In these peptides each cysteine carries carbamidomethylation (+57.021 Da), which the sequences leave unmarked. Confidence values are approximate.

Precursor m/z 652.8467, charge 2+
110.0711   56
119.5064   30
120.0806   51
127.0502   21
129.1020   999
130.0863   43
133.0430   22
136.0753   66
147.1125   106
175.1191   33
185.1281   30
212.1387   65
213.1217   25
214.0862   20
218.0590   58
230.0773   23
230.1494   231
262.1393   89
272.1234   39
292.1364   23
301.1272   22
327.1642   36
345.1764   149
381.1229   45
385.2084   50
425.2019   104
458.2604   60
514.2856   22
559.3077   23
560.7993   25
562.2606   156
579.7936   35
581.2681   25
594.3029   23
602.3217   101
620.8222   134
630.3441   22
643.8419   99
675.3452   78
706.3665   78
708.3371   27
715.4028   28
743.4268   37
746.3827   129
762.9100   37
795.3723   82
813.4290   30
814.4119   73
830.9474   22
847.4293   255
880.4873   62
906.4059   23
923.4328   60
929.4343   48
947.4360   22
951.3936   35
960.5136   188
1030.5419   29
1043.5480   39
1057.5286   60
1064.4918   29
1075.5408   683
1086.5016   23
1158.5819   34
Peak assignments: y1 at 147.1125; y2 at 262.1393; y3 at 425.2019; y4 at 562.2606; y5 at 675.3452; y6 at 746.3827; y7 at 847.4293; y8 at 960.5136; y9 at 1075.5408; y10++ at 602.3217; b2 at 230.1494; b3 at 345.1764; b4 at 458.2604; b5 at 559.3077; b6 at 630.3441; b7 at 743.4268; b8 at 880.4873; b9 at 1043.5480; b10 at 1158.5819; b10++ at 579.7936; y1-H2O at 129.1020; y1-NH3 at 130.0863; y9-H2O at 1057.5286; b2-H2O at 212.1387; b2-NH3 at 213.1217; b3-H2O at 327.1642; precursor-H2O++ at 643.8419; AL internal at 185.1281; HY internal at 301.1272; immonium H at 110.0711; immonium Y at 136.0753
Peptide call: TKDLTALHYDK [99%]
Modified residues: none; Formula: C58H93N15O19; Monoisotopic mass: 1303.6772 Da; Precursor mass error: +1.2 ppm; Matched intensity: 76%; Backbone bonds with an ion: 10 of 10; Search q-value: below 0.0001; Residues the ladder does not order: none

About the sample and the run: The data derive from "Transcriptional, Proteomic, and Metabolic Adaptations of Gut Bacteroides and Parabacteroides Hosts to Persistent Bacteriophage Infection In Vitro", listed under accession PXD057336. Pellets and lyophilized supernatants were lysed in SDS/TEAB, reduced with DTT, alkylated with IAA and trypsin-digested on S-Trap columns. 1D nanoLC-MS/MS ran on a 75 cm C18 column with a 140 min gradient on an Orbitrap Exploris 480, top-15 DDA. Proteins were proteolysed with trypsin. Fragmentation by HCD; spectra measured on Orbitrap Exploris 480.